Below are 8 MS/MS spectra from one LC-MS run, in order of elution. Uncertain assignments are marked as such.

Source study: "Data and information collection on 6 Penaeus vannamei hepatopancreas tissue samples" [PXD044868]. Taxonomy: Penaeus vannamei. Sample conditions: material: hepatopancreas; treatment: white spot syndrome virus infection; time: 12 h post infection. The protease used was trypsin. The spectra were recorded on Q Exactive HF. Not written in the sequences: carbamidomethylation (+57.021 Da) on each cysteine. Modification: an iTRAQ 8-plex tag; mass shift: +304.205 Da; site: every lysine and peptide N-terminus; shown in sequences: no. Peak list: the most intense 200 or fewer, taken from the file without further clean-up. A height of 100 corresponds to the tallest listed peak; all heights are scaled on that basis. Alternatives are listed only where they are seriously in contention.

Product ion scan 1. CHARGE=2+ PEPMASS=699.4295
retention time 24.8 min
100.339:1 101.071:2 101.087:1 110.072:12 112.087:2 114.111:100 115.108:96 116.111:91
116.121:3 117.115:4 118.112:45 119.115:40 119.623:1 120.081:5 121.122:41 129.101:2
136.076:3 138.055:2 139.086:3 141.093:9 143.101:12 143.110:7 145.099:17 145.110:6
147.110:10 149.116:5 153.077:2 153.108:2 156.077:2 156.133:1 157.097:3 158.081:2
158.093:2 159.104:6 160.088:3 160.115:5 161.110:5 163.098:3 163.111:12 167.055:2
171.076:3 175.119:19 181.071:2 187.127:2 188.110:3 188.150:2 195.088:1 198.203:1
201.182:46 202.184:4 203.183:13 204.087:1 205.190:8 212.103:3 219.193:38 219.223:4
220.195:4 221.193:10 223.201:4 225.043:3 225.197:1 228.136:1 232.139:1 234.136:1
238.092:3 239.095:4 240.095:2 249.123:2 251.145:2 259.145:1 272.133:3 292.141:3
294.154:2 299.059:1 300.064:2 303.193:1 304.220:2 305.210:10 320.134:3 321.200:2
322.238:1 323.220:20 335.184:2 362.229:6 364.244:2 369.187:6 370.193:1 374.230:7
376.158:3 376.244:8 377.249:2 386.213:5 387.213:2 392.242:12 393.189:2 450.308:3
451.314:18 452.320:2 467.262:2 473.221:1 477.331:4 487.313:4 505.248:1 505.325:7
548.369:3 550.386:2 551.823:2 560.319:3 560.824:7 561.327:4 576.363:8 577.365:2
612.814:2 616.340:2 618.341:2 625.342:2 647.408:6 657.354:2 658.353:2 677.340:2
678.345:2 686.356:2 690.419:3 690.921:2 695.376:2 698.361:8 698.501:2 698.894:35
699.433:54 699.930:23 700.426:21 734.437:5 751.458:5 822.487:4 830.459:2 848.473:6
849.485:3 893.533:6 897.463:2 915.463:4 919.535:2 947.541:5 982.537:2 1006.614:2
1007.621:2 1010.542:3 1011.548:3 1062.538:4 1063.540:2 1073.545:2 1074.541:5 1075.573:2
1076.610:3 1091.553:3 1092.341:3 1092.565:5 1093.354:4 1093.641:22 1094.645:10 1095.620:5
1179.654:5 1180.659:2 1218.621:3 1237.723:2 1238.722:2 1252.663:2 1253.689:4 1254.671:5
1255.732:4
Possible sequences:
1. SIAASNVK 0.99
Elemental formula: C47[13C]14H108N16[15N]2O18
Bond coverage: 7 of 7
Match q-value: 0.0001
Measured neutral mass: 1396.844 Da
Peak identities: reporter = 114.111 | reporter = 115.108 | reporter = 116.111 | parent^2+ = 699.433 | reporter = 118.112 | reporter = 121.122 | reporter = 119.115 | parent^2+ isotope = 699.930 | parent^2+ 2nd isotope = 700.426 | y1 = 451.314 | b1 = 392.242 | whole tag = 305.210 | b3 = 576.363 | b2 = 505.325 | b4 = 647.408 | b6 = 848.473 | y6 = 893.533 | y4 = 751.458 | b5 = 734.437 | b7 = 947.541 | y5 = 822.487 | reporter = 117.115 | b2-18 = 487.313 | a2 = 477.331 | a3 = 548.369 | reporter = 116.121 | parent-18^2+ = 690.419 | y7 = 1006.614 | y1 isotope = 452.320 | y2 = 550.386 | parent-18^2+ isotope = 690.921 | a1 = 364.244 | b6-18 = 830.459 | b3 isotope = 577.365 | y7 isotope = 1007.621

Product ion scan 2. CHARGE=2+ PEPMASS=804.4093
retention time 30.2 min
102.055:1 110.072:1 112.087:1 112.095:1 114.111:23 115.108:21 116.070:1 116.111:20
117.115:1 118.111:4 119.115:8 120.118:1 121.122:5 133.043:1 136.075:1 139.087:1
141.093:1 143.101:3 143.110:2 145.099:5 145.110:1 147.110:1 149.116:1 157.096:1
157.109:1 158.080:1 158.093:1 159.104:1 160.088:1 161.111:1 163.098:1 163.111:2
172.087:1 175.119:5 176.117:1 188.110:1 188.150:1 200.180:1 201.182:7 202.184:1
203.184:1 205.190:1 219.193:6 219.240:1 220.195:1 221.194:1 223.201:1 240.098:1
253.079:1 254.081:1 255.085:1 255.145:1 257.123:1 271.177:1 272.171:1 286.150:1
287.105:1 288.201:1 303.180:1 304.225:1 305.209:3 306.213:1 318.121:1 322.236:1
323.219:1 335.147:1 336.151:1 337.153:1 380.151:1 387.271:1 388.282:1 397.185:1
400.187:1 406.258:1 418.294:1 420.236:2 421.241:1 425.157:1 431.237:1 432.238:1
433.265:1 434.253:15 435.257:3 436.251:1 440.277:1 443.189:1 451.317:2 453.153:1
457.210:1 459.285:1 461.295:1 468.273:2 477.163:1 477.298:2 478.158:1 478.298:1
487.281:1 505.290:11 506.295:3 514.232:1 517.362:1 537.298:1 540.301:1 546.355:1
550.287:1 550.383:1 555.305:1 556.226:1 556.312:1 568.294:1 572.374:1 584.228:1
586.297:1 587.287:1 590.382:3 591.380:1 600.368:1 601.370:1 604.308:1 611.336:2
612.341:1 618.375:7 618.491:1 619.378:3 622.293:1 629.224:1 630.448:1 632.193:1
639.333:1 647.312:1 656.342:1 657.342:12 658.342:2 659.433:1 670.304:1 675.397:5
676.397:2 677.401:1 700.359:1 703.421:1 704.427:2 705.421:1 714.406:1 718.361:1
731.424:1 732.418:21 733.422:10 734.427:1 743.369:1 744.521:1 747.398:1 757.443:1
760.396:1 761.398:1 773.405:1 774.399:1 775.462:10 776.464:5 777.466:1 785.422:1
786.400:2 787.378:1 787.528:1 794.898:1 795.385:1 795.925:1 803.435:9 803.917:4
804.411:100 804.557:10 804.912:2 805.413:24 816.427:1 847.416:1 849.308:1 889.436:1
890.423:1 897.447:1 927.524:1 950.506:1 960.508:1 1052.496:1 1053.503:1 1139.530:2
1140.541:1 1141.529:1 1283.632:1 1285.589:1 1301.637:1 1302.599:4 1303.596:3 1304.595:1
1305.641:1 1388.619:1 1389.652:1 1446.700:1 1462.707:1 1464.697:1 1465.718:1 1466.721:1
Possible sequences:
1. YSYELSEQQR isolated at M+1 0.90
Elemental formula: C63[13C]7H107N18[15N]O24
Bond coverage: 8 of 9
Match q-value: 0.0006
Measured neutral mass: 1606.804 Da (M+1 peak)
Peak identities: reporter = 114.111 | reporter = 115.108 | reporter = 116.111 | reporter = 119.115 | reporter = 121.122 | y1 = 175.119 | reporter = 118.111 | y9 = 1139.530 | b1 = 468.273 | y6 = 760.396 | y9 isotope = 1140.541 | y3 = 431.237 | a1 = 440.277 | reporter = 117.115 | y1-17 = 158.093 | immonium Y = 136.075 | y7 = 889.436 | y5 = 647.312 | y8 = 1052.496 | b2 = 555.305 | immonium R-17 = 112.087 | b4 = 847.416 | y2-17 = 286.150 | y6 isotope = 761.398 | b2-18 = 537.298 | reporter = 120.118 | b3-18 = 700.359 | b5 = 960.508 | parent-18^2+ = 794.898 | y2 = 303.180 | parent-17^2+ = 795.385 | y3 isotope = 432.238 | y8 isotope = 1053.503 | y6-17 = 743.369 | immonium E = 102.055 | y1-18 = 157.109 | b3 = 718.361 | b2 isotope = 556.312

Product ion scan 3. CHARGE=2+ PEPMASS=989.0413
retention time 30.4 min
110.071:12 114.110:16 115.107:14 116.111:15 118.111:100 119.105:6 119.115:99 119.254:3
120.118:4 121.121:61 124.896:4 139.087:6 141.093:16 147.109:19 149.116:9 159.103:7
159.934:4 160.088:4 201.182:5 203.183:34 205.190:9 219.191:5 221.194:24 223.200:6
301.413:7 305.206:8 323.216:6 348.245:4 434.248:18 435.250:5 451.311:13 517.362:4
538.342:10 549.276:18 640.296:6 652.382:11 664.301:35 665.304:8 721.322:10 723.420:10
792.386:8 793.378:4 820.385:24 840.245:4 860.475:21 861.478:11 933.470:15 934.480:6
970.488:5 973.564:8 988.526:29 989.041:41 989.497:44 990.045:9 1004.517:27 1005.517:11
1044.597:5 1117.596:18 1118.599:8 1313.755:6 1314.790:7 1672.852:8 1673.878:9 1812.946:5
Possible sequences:
1. EDDGVLAIHANSK 0.99
Elemental formula: C71[13C]14H141N23[15N]2O28
Bond coverage: 12 of 12
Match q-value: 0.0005
Measured neutral mass: 1976.068 Da
Peak identities: reporter = 118.111 | reporter = 119.115 | reporter = 121.121 | b3 = 664.301 | b7 = 1004.517 | b5 = 820.385 | y5 = 860.475 | b8 = 1117.596 | b2 = 549.276 | b1 = 434.248 | reporter = 114.110 | reporter = 116.111 | b6 = 933.470 | reporter = 115.107 | y1 = 451.311 | immonium H = 110.071 | y3 = 652.382 | y5 isotope = 861.478 | b7 isotope = 1005.517 | y2 = 538.342 | y4 = 723.420 | b4 = 721.322 | b3 isotope = 665.304 | whole tag = 305.206 | b8 isotope = 1118.599 | y6 = 973.564 | y10 = 1313.755 | b6 isotope = 934.480 | reporter = 119.105 | b1 isotope = 435.250 | y7 = 1044.597 | reporter = 120.118

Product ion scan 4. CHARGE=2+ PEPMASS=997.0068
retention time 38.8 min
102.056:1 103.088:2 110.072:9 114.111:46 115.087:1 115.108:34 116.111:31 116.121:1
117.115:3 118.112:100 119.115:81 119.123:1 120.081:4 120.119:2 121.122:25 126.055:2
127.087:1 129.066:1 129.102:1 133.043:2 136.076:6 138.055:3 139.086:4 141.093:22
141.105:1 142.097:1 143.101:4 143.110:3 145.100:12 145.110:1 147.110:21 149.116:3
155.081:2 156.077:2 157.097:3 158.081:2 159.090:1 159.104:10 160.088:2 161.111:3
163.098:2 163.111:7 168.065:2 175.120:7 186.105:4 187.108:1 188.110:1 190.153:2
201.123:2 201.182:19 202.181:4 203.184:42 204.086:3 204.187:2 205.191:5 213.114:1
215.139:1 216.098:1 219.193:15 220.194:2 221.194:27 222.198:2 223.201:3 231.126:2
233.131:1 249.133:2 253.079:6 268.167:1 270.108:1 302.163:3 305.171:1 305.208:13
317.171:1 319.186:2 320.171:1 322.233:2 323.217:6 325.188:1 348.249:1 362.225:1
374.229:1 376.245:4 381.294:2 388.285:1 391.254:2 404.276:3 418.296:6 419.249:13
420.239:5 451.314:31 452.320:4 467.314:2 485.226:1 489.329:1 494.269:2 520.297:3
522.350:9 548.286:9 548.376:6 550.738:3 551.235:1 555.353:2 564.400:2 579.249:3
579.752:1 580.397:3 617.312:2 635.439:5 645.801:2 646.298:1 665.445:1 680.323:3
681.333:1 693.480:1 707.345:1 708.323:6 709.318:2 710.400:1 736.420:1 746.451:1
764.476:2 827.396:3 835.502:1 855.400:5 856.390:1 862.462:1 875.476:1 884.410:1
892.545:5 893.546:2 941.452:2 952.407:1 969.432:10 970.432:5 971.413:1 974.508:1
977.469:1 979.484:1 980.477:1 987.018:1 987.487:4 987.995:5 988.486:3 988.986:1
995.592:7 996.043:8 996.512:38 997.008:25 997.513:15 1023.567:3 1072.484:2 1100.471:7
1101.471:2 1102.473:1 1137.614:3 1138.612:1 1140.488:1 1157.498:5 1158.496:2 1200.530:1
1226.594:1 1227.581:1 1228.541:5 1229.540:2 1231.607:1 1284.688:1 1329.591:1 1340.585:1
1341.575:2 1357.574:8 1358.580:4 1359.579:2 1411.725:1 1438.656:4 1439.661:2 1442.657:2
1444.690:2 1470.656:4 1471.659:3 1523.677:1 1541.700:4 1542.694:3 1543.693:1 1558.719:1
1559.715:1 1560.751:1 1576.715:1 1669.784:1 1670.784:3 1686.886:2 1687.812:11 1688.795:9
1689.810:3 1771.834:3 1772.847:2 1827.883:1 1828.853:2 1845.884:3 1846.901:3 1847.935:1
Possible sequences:
1. NECFNMGAELAK isolated at M+1 0.99
Elemental formula: C71[13C]14H138N22[15N]2O26S2
Bond coverage: 11 of 11
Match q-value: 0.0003
Measured neutral mass: 1991.999 Da (M+1 peak)
Peak identities: reporter = 118.112 | reporter = 119.115 | reporter = 114.111 | reporter = 115.108 | y1 = 451.314 | reporter = 116.111 | reporter = 121.122 | b1 = 419.249 | whole tag = 305.208 | b5 = 969.432 | y2 = 522.350 | b2 = 548.286 | b9 = 1357.574 | b6 = 1100.471 | b3 = 708.323 | parent-17^2+ = 987.995 | b7 = 1157.498 | y6 = 892.545 | y3 = 635.439 | b5 isotope = 970.432 | b8 = 1228.541 | b4 = 855.400 | y1 isotope = 452.320 | b10 = 1470.656 | b11 = 1541.700 | parent-18^2+ = 987.487 | b9 isotope = 1358.580 | a4 = 827.396 | a3 = 680.323 | a2 = 520.297 | b10 isotope = 1471.659 | b11 isotope = 1542.694 | y8 = 1137.614 | reporter = 117.115 | y7 = 1023.567 | a6 = 1072.484 | b7 isotope = 1158.496 | b6 isotope = 1101.471 | immonium C(cam) = 133.043 | b8 isotope = 1229.540 | reporter = 120.119 | y4 = 764.476 | y10 = 1444.690 | y6 isotope = 893.546 | a10 = 1442.657 | a1 = 391.254 | b9 2nd isotope = 1359.579 | reporter = 119.123 | immonium E = 102.056 | b11 2nd isotope = 1543.693 | y5 = 835.502 | a3 isotope = 681.333 | b6 2nd isotope = 1102.473 | b5-17 = 952.407 | y9 = 1284.688 | b11-18 = 1523.677 | a8 = 1200.530 | y8 isotope = 1138.612 | reporter = 116.121

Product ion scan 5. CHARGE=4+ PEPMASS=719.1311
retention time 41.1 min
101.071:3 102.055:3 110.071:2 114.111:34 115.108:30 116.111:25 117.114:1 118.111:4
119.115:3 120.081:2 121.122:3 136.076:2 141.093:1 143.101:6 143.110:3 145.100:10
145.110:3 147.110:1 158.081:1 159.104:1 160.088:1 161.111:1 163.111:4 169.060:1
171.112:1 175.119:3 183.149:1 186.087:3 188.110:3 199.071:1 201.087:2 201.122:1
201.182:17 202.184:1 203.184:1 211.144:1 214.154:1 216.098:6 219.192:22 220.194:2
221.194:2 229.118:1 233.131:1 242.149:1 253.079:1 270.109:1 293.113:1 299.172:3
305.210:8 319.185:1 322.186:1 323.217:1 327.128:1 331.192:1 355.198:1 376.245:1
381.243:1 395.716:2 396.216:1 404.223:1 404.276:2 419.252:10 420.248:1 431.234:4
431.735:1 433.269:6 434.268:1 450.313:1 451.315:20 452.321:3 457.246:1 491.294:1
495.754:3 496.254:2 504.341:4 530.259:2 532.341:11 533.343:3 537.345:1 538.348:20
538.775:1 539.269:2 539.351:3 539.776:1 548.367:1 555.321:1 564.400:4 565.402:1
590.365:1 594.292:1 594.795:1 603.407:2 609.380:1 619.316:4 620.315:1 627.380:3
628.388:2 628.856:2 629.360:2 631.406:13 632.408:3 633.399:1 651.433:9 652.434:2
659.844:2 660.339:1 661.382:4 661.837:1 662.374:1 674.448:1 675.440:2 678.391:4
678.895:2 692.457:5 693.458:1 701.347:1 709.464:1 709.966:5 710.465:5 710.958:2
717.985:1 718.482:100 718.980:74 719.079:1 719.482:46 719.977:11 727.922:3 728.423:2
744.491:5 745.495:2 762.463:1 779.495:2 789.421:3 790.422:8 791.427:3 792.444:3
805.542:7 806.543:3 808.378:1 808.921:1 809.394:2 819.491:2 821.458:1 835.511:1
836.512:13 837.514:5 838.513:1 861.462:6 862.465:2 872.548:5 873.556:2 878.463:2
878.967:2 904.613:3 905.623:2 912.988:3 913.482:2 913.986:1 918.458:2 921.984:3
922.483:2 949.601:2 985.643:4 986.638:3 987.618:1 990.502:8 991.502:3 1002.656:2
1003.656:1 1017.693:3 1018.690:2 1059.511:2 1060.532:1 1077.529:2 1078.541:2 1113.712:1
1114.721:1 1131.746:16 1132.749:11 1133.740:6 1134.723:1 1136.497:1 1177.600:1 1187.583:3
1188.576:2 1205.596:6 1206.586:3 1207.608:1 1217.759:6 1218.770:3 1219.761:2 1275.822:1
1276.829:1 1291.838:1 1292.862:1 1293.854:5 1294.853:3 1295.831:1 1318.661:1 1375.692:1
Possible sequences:
1. QKDEFVVEGN[+0.9840]SIEAVSQSAAR 0.85
Elemental formula: C109[13C]14H201N33[15N]2O43
Bond coverage: 13 of 20
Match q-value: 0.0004
Measured neutral mass: 2872.495 Da
Peak identities: reporter = 114.111 | reporter = 115.108 | reporter = 116.111 | whole tag = 305.210 | b1 = 433.269 | y6 = 619.316 | reporter = 118.111 | b6^2+ = 678.391 | immonium E = 102.055 | reporter = 119.115 | b11^2+ = 921.984 | reporter = 121.122 | y1 = 175.119 | b7^2+ = 727.922 | immonium Q = 101.071 | y8 = 789.421 | b11-18^2+ = 912.988 | b8^2+ = 792.444 | y16^2+ = 809.394 | b11-18^2+ isotope = 913.482 | y9 = 918.458 | b5^2+ = 628.856 | b6^2+ isotope = 678.895 | b10^2+ = 878.463 | b5^2+ isotope = 629.360 | b7^2+ isotope = 728.423 | b11^2+ isotope = 922.483 | b10^2+ isotope = 878.967 | y6 isotope = 620.315 | y4 = 404.223 | reporter = 117.114 | b4^2+ = 555.321 | b11-18^2+ 2nd isotope = 913.986 | b1 isotope = 434.268 | y7-17 = 701.347

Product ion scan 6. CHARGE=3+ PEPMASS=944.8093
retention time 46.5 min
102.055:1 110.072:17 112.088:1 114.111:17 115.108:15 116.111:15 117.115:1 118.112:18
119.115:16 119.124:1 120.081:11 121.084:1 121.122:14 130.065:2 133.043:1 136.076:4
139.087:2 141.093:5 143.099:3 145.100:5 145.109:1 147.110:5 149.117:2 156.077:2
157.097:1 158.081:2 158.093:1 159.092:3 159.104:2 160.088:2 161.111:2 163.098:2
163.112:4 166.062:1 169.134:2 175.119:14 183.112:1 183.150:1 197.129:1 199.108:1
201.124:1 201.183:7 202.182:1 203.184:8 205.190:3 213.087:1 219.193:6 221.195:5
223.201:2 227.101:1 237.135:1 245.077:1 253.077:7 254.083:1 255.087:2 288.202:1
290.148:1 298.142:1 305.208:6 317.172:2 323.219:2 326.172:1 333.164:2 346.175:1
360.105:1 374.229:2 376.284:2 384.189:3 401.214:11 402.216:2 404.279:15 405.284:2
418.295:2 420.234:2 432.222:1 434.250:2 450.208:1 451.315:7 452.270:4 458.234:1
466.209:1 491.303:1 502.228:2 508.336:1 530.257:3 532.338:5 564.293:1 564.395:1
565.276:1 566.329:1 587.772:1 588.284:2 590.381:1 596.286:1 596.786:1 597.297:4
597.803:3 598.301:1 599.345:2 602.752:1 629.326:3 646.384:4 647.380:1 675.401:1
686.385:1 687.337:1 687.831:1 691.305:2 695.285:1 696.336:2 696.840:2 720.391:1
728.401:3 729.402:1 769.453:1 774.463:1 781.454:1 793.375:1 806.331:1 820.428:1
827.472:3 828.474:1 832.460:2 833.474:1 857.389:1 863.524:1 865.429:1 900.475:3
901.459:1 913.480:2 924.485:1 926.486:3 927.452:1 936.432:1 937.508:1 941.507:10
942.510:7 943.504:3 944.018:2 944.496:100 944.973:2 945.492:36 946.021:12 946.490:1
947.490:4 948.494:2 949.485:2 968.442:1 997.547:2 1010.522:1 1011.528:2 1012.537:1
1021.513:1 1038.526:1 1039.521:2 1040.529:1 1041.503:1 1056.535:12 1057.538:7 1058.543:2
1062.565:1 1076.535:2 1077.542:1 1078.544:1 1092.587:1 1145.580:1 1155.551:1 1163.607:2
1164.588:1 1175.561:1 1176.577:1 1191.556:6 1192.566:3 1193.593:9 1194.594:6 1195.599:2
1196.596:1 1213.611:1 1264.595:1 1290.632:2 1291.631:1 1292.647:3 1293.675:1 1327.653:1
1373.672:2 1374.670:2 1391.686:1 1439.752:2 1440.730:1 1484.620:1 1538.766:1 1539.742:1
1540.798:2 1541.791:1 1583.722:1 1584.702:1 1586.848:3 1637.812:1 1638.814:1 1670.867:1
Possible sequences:
1. VQNWDEDVTFVHN[+0.9840]NVVVEPER isolated at M+2 0.85
Elemental formula: C118[13C]7H188N33[15N]O41
Bond coverage: 19 of 20
Measured neutral mass: 2831.406 Da (M+2 peak)
Peak identities: reporter = 118.112 | immonium H = 110.072 | reporter = 114.111 | reporter = 119.115 | reporter = 116.111 | b1 = 404.279 | reporter = 115.108 | reporter = 121.122 | y1 = 175.119 | y9 = 1056.535 | y3 = 401.214 | y8 = 941.507 | y10 = 1193.593 | y9 isotope = 1057.538 | y8 isotope = 942.510 | b7 = 1191.556 | y10 isotope = 1194.594 | b2 = 532.338 | y10^2+ = 597.297 | b3 = 646.384 | b5 = 947.490 | y3-17 = 384.189 | immonium W = 159.092 | y6 = 728.401 | b7 isotope = 1192.566 | y10^2+ isotope = 597.803 | y7 = 827.472 | y5 = 629.326 | y11 = 1292.647 | y4 = 530.257 | b8 = 1290.632 | y12 = 1439.752 | b1 isotope = 405.284 | b5 isotope = 948.494 | y10 2nd isotope = 1195.599 | b9-18 = 1373.672 | b4 = 832.460 | y9-17 = 1039.521 | y9 2nd isotope = 1058.543 | y3 isotope = 402.216 | b6 = 1076.535 | a1 = 376.284 | y10-18^2+ = 588.284 | b9-18 isotope = 1374.670 | y13 = 1540.798 | reporter = 117.115 | VEP internal = 326.172 | VT internal = 201.124 | b9 = 1391.686 | b8 isotope = 1291.631 | y1-17 = 158.093 | EP internal = 227.101 | b6 isotope = 1077.542 | EP-28 internal = 199.108 | y10-17 = 1176.577 | y13 isotope = 1541.791 | b10 = 1538.766 | immonium R-17 = 112.088 | b11 = 1637.812 | immonium E = 102.055 | VT-18 internal = 183.112 | y6 isotope = 729.402 | y9-17 isotope = 1040.529 | y14^2+ = 820.428 | y8-17 = 924.485 | VH internal = 237.135 | y9-18 = 1038.526 | y10^2+ 2nd isotope = 598.301 | DE internal = 245.077 | VHN[+0.9840]N internal = 466.209 | b13-18^2+ = 936.432 | y10-18 = 1175.561 | y7 isotope = 828.474 | DED internal = 360.105 | b6 2nd isotope = 1078.544 | b11 isotope = 1638.814 | y10 3rd isotope = 1196.596

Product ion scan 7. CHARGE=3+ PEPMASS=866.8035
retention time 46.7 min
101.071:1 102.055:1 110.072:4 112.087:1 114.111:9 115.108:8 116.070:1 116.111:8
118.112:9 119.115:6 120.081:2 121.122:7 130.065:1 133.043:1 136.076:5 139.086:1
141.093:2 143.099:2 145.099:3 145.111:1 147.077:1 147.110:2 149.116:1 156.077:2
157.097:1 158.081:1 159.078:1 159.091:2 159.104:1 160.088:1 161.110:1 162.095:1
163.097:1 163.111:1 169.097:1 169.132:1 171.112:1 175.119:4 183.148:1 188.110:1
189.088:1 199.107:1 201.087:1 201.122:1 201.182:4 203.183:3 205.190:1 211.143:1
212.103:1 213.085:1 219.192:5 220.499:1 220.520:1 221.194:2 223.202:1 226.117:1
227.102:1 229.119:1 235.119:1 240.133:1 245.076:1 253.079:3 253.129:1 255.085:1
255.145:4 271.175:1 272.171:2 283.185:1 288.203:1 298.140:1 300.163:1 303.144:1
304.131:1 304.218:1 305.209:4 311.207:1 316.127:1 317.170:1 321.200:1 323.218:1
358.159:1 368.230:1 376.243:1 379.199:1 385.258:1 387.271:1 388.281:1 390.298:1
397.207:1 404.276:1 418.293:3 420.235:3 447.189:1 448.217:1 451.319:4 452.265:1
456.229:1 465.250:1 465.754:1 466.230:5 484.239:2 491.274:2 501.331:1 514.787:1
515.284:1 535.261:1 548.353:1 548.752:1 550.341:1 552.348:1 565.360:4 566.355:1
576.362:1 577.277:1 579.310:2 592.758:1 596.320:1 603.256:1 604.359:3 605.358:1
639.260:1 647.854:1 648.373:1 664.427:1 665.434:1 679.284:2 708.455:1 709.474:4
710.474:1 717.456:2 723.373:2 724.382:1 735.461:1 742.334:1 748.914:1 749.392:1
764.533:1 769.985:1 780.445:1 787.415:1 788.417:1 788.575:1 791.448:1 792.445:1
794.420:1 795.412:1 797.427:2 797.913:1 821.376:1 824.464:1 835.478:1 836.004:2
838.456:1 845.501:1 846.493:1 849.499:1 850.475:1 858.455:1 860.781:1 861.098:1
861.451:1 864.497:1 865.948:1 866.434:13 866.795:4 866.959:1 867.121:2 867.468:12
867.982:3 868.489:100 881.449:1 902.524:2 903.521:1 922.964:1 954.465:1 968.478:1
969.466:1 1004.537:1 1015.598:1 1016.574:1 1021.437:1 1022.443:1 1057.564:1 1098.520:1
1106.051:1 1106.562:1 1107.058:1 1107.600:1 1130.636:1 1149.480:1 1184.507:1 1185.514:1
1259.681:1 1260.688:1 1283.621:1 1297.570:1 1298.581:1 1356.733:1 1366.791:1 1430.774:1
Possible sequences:
1. DAILQGLN[+0.9840]ESGTDLEAVNK isolated at M+2 0.65
2. DAILQGLNESGTDLEAVNK isolated at M+3 0.20
Measured neutral mass: 2597.389 Da (M+2 peak)
Peak identities, assuming the first: reporter = 118.112 | reporter = 114.111 | reporter = 116.111 | reporter = 115.108 | reporter = 121.122 | reporter = 119.115 | y1 = 451.319 | whole tag = 305.209 | y2 = 565.360 | b3 = 604.359 | b1 = 420.235 | b2 = 491.274 | b4 = 717.456 | b6 = 902.524 | y3 = 664.427 | b5 = 845.501 | b7 = 1015.598 | y4 = 735.461 | y4^2+ = 368.230 | b9 = 1259.681 | y5 = 864.497 | immonium Q = 101.071 | b6 isotope = 903.521 | y5-18 = 846.493 | b3 isotope = 605.358 | a3 = 576.362 | immonium E = 102.055 | b9 isotope = 1260.688 | b8 = 1130.636 | y3 isotope = 665.434 | y2^2+ = 283.185

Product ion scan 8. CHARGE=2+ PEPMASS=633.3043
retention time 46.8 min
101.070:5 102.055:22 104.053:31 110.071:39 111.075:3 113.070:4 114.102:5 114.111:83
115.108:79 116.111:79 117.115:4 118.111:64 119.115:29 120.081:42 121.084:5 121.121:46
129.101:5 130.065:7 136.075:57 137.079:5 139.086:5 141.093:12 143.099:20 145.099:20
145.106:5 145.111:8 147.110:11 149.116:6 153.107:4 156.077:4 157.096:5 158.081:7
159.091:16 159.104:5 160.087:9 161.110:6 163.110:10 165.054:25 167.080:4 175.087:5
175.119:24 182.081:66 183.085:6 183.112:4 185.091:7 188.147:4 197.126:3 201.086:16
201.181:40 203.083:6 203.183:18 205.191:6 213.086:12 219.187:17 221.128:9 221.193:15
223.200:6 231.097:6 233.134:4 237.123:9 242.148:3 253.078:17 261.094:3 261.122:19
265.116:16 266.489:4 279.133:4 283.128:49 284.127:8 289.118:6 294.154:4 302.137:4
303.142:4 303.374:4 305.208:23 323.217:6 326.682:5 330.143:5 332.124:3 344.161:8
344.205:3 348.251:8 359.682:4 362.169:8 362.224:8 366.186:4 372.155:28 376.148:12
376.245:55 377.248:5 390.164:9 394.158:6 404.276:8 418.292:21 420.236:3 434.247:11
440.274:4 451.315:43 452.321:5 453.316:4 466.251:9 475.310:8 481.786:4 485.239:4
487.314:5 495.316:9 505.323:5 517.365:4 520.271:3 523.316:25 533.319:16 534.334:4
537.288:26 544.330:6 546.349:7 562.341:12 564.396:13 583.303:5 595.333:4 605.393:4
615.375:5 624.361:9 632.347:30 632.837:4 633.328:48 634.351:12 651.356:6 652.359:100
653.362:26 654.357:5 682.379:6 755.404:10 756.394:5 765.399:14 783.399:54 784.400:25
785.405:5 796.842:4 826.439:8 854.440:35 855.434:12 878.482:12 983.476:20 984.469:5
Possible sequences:
1. AFEMAETY 0.99
Elemental formula: C50[13C]7H84N11[15N]O18S
Bond coverage: 7 of 7
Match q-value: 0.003
Measured neutral mass: 1264.594 Da
Peak identities: b3 = 652.359 | reporter = 114.111 | reporter = 115.108 | reporter = 116.111 | y1 = 182.081 | reporter = 118.111 | immonium Y = 136.075 | b1 = 376.245 | b4 = 783.399 | y2 = 283.128 | reporter = 121.121 | b5 = 854.440 | immonium M = 104.053 | reporter = 119.115 | b3 isotope = 653.362 | b4 isotope = 784.400 | b2 = 523.316 | immonium E = 102.055 | b6 = 983.476 | y2-18 = 265.116 | a4 = 755.404 | a3 = 624.361 | a1 = 348.251 | a5 = 826.439 | y1 isotope = 183.085 | y3-18 = 394.158 | immonium Y isotope = 137.079 | b1 isotope = 377.248 | b4 2nd isotope = 785.405 | reporter = 114.102 | reporter = 117.115 | EMA internal = 332.124